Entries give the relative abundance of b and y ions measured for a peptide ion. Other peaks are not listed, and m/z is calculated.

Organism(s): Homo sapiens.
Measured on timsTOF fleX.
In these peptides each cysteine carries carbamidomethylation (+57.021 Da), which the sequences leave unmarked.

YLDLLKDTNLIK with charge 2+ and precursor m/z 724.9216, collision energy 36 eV
[260.197,21] (y2)
[373.281,54] (y3)
[392.182,52] (b3)
[487.324,51] (y4)
[505.266,100] (b4)
[588.372,62] (y5)
[618.350,64] (b5)
[703.398,19] (y6)
[831.493,62] (y7)
[861.472,50] (b7)
[944.578,55] (y8)
[962.519,34] (b8)
[1057.662,31] (y9)
[1076.562,40] (b9)
[1172.688,40] (y10)
[1189.646,28] (b10)
[1302.730,16] (b11)

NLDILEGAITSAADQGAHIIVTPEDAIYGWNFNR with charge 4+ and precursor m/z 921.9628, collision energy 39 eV
[228.134,2] (b2)
[289.162,11] (y2)
[343.161,32] (b3)
[368.680,4] (y5²⁺)
[397.191,12] (y6²⁺)
[436.230,17] (y3)
[456.245,47] (b4)
[478.722,32] (y7²⁺)
[535.264,9] (y8²⁺)
[550.273,25] (y4)
[569.329,24] (b5)
[570.783,14] (y9²⁺)
[628.296,8] (y10²⁺)
[698.372,30] (b6)
[736.353,33] (y5)
[741.344,25] (y12²⁺)
[755.393,15] (b7)
[791.868,20] (y13²⁺)
[793.374,100] (y6)
[826.430,30] (b8)
[841.402,13] (y14²⁺)
[889.439,7] (b18²⁺)
[897.944,5] (y15²⁺)
[939.515,11] (b9)
[945.981,23] (b19²⁺)
[954.486,9] (y16²⁺)
[956.437,65] (y7)
[1002.523,9] (b20²⁺)
[1040.562,16] (b10)
[1052.058,20] (b21²⁺)
[1058.534,7] (y18²⁺)
[1069.521,16] (y8)
[1087.045,10] (y19²⁺)
[1102.582,19] (b22²⁺)
[1127.594,10] (b11)
[1140.558,5] (y9)
[1151.074,10] (y20²⁺)
[1198.631,2] (b12)
[1208.588,9] (y21²⁺)
[1215.629,12] (b24²⁺)
[1244.106,10] (y22²⁺)
[1255.585,9] (y10)
[1269.668,1] (b13)
[1273.143,8] (b25²⁺)
[1308.661,11] (b26²⁺)
[1323.141,9] (y24²⁺)
[1365.203,10] (b27²⁺)
[1373.665,15] (y25²⁺)
[1384.628,3] (y11)
[1384.695,4] (b14)
[1430.207,8] (y26²⁺)
[1446.735,5] (b28²⁺)
[1481.681,2] (y12)
[1494.236,11] (y28²⁺)
[1558.757,9] (y29²⁺)
[1582.729,8] (y13)

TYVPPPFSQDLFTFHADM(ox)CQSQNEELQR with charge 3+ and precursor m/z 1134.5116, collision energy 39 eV
[265.118,61] (b2)
[364.187,51] (b3)
[461.239,40] (b4)
[788.390,65] (y6)
[802.413,55] (b7)
[1135.502,100] (y18²⁺)
[1135.998,31] (b19²⁺)
[1429.115,66] (b24²⁺)
[1519.674,52] (y25²⁺)

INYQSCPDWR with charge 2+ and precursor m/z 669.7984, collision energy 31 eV
[361.198,50] (y2)
[391.198,37] (b3)
[519.256,58] (b4)
[573.278,47] (y4)
[606.288,89] (b5)
[733.309,40] (y5)
[766.319,88] (b6)
[820.341,100] (y6)
[948.399,32] (y7)
[978.399,33] (b8)
[1111.463,31] (y8)
[1225.505,20] (y9)

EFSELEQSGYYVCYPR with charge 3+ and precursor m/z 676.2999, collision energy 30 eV
[272.172,27] (y2)
[298.136,57] (y4²⁺)
[364.150,23] (b3)
[429.202,38] (y6²⁺)
[435.235,22] (y3)
[493.193,38] (b4)
[510.734,35] (y7²⁺)
[595.266,67] (y4)
[606.277,37] (b5)
[646.790,49] (y10²⁺)
[694.334,61] (y5)
[735.320,16] (b6)
[767.853,40] (y12²⁺)
[857.397,100] (y6)
[863.378,10] (b7)
[950.410,21] (b8)
[1007.432,33] (b9)
[1020.461,16] (y7)
[1077.482,42] (y8)
[1164.514,35] (y9)
[1170.495,27] (b10)
[1333.558,29] (b11)

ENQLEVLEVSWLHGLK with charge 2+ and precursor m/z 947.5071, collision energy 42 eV
[244.093,23] (b2)
[317.218,21] (y3)
[372.151,53] (b3)
[454.277,31] (y4)
[485.235,68] (b4)
[567.361,16] (y5)
[614.278,61] (b5)
[713.346,75] (b6)
[753.441,31] (y6)
[826.430,41] (b7)
[840.473,100] (y7)
[939.541,50] (y8)
[955.473,22] (b8)
[1054.542,17] (b9)
[1068.584,62] (y9)
[1141.573,14] (b10)
[1181.668,38] (y10)
[1280.736,16] (y11)
[1409.779,21] (y12)
[1440.737,8] (b12)
[1522.863,7] (y13)
[1577.796,2] (b13)
[1634.817,9] (b14)

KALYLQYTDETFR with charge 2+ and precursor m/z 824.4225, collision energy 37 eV
[313.223,100] (b3)
[423.235,28] (y3)
[476.287,40] (b4)
[552.278,83] (y4)
[589.371,72] (b5)
[667.305,73] (y5)
[717.429,48] (b6)
[768.352,55] (y6)
[880.493,52] (b7)
[931.416,43] (y7)
[981.540,30] (b8)
[1059.474,63] (y8)
[1096.567,46] (b9)
[1172.558,53] (y9)
[1225.610,43] (b10)
[1326.658,15] (b11)
[1335.622,16] (y10)
[1448.706,32] (y11)
[1519.743,20] (y12)

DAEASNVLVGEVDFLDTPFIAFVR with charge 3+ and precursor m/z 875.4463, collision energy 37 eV
[425.253,72] (y7²⁺)
[492.293,79] (y4)
[752.445,55] (y6)
[849.498,83] (y7)
[899.447,82] (b9)
[950.546,100] (y8)
[1065.573,29] (y9)
[1178.657,13] (y10)

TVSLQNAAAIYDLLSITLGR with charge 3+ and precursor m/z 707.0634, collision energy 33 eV
[401.239,20] (b4)
[436.782,69] (y8²⁺)
[446.272,79] (y4)
[494.295,52] (y9²⁺)
[529.298,58] (b5)
[559.356,62] (y5)
[643.341,18] (b6)
[646.388,100] (y6)
[714.378,56] (b7)
[759.472,54] (y7)
[785.415,8] (b8)
[856.452,43] (b9)
[872.556,53] (y8)
[969.536,43] (b10)
[987.583,43] (y9)
[1150.647,56] (y10)
[1247.627,45] (b12)
[1360.711,8] (b13)

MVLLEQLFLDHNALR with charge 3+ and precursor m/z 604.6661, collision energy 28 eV
[231.116,24] (b2)
[344.200,23] (b3)
[549.806,29] (y9²⁺)
[610.342,31] (y5)
[678.357,43] (y11²⁺)
[725.369,26] (y6)
[734.899,100] (y12²⁺)
[791.441,61] (y13²⁺)
[838.453,20] (y7)
[840.975,21] (y14²⁺)
[985.521,21] (y8)
[1098.605,19] (y9)